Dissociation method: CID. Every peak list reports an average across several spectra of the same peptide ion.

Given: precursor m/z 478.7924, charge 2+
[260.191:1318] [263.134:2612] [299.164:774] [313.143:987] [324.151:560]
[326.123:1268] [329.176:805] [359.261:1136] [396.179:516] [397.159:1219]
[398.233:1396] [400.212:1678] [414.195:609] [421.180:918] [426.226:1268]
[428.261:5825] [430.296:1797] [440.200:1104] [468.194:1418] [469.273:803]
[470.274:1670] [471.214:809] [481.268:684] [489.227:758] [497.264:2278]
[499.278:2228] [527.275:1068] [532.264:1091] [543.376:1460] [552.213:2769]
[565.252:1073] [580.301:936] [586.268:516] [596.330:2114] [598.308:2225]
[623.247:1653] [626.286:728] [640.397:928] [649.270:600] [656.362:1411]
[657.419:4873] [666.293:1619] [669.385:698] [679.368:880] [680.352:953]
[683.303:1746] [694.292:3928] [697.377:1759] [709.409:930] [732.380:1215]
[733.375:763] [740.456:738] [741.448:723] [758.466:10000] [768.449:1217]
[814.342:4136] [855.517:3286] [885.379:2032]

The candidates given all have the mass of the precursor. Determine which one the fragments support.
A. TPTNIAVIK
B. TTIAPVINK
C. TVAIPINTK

Answer: A, TPTNIAVIK. Matched b and y ions per candidate: 12 for A, 2 for B and 3 for C.

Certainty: 99%
Matched peaks:
mz,ion
260.191,y2
359.261,y3
430.296,y4
543.376,y5
657.419,y6
758.466,y7
855.517,y8
428.261,y8++
414.195,b4
527.275,b5
598.308,b6
697.377,b7
640.397,y6-NH3
740.456,y7-H2O
396.179,b4-H2O
580.301,b6-H2O
679.368,b7-H2O
680.352,b7-NH3
499.278,a5
669.385,a7
470.274,p-NH3++
299.164,int(NIA)
313.143,int(PTN)
329.176,int(TNI)
398.233,int(NIAV)
400.212,int(TNIA)
426.226,int(PTNI)
497.264,int(PTNIA)
596.330,int(PTNIAV)